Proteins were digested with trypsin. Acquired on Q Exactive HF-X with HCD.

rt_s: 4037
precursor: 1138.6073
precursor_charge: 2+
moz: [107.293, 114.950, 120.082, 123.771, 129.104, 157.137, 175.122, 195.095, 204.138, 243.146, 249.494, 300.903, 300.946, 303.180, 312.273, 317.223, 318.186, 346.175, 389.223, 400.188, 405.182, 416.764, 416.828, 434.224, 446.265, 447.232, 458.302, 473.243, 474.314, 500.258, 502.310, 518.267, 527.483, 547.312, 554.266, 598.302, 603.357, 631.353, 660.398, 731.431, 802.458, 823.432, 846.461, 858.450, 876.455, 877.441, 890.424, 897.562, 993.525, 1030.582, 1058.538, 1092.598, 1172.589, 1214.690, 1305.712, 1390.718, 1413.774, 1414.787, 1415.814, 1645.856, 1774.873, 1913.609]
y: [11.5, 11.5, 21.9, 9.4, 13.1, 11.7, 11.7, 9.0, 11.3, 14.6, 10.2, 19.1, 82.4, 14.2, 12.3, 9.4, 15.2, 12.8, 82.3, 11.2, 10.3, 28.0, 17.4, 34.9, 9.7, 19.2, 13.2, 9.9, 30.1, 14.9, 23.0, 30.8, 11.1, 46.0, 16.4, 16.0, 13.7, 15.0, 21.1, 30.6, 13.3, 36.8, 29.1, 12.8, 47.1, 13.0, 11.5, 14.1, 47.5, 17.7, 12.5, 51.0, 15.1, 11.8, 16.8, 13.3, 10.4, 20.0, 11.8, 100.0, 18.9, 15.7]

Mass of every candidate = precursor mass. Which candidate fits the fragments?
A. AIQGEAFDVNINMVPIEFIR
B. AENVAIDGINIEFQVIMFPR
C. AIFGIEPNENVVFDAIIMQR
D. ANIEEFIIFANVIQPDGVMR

C fits best.

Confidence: 0.99
Fragment annotation: 175.12 = y1, 303.18 = y2, 434.22 = y3, 547.31 = y4, 660.40 = y5, 731.43 = y6, 846.46 = y7, 993.53 = y8, 1092.60 = y9, 1305.71 = y11, 1645.86 = y14, 823.43 = y14(2+), 389.22 = b4, 502.31 = b5, 631.35 = b6, 157.14 = a2, 474.31 = a5, 603.36 = a6, 318.19 = internal IFG, 447.23 = internal FGIE, 554.27 = internal PNENV, 120.08 = imm F